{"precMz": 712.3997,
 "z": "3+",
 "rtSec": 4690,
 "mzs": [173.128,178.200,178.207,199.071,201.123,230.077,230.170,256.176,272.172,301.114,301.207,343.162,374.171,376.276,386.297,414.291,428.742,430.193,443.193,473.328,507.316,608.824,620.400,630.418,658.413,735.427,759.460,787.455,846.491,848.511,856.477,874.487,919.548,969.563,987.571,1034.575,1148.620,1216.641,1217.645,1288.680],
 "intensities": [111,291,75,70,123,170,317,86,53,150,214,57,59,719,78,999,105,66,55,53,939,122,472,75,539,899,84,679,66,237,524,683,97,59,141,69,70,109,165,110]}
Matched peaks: 376.28 [y1 +K(tmt)]; 507.32 [y2 +M]; 620.40 [y3 +L]; 735.43 [y4 +D]; 848.51 [y5 +I]; 919.55 [y6 +A]; 1034.58 [y7 +D]; 1148.62 [y8 +N]; 301.21 [b1 +(tmt)-A]; 414.29 [b2 +L]; 658.41 [b4 +PF]; 787.46 [b5 +E]; 874.49 [b6 +S]; 987.57 [b7 +I]; 1216.64 [b9 +ND]; 856.48 [b6-H2O]; 969.56 [b7-H2O]; 386.30 [a2]; 630.42 [a4]; 759.46 [a5]; 846.49 [a6]; 173.13 [SI-CO internal]; 201.12 [SI internal]; 230.08 [ND internal]; 301.11 [NDA internal]; 343.16 [IND internal]; 374.17 [PFE internal]; 430.19 [SIND internal]; 230.17 [intact tag]
ID: (tmt)-ALPFESINDAIDLMK(tmt)
ID confidence: 0.99
Also possible: nothing close
Formula: C91[13C]8H161N19[15N]2O28S
Error: +1.1 ppm
Backbone bonds with an ion: 13 of 14
Source protein: All-trans-retinol dehydrogenase [NAD(+)] ADH4 (Adh4, Q9QYY9)
Residues: 352-366
Taxon: Mus musculus
Measured neutral mass: 2134.177 Da
Stretches of unproven order: P3-F4

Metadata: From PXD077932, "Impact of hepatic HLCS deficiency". Sample species: Mus musculus. Recorded for this sample: run type: fraction series; material: liver; genotype: Hlcs floxed; time: 24 h fasted; tmt mix: eGFP-injected control and iCre-injected Hlcs liver knockout; fraction: 9. enzyme=trypsin. Instrument: Orbitrap Fusion Lumos (fragmentation by HCD).